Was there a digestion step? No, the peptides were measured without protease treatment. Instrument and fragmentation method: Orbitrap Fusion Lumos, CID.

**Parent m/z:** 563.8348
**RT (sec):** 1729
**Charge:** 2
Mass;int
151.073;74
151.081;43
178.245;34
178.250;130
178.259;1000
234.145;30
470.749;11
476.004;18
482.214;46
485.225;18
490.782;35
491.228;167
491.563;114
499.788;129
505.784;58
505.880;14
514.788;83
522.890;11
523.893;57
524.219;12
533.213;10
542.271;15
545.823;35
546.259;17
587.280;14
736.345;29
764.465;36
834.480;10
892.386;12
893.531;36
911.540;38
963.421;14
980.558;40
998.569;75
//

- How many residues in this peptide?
  10 amino acid residues.

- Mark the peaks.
  234.145 is y2+ +SK | 764.465 is y7+ | 911.540 is y8+ +F | 998.569 is y9+ +S | 499.788 is y9++ | 893.531 is b8+ | 980.558 is b9+ +S | 490.782 is b9++

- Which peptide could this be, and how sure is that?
  KSFAKAFISK
Confidence: almost certain, 99%

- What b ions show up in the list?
  b8 and b9.

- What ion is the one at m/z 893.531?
  The signal at m/z 893.531 corresponds to b8+, namely the first 8 residues (KSFAKAFI), charge 1+.

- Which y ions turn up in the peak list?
  y2, y7, y8 and y9.